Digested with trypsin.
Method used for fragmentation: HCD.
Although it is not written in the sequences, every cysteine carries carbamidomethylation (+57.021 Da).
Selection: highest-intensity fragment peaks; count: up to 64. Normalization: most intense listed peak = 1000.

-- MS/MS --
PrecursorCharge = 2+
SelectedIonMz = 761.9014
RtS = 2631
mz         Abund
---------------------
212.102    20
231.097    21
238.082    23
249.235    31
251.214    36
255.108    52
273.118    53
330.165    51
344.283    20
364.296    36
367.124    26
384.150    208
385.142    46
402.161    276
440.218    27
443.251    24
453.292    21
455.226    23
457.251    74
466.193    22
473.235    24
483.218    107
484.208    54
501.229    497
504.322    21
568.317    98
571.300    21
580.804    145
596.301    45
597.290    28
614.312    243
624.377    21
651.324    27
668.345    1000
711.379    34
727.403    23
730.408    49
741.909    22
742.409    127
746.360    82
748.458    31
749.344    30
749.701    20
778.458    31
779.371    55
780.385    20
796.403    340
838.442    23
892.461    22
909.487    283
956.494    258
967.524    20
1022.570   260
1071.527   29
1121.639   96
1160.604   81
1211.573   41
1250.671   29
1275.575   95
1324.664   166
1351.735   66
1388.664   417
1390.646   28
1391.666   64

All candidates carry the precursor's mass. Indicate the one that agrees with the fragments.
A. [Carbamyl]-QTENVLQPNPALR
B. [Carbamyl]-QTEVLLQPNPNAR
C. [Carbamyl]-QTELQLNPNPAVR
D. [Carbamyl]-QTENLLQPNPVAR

It is B, [Carbamyl]-QTEVLLQPNPNAR.

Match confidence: 99%
Interpreted peaks: {"internal-PN": 212.10, "internal-TE": 231.10, "b2-H2O": 255.11, "b2": 273.12, "internal-TEV": 330.17, "b3-H2O": 384.15, "b3": 402.16, "internal-TEVL": 443.25, "y4": 457.25, "a4": 473.24, "b4-H2O": 483.22, "b4": 501.23, "b5-H2O": 596.30, "b5-NH3": 597.29, "b5": 614.31, "y6-NH3": 651.32, "y6": 668.35, "b6": 727.40, "y7-NH3": 779.37, "y7": 796.40, "y8-NH3": 892.46, "y8": 909.49, "y9": 1022.57, "y10": 1121.64, "y11": 1250.67, "y12": 1351.74}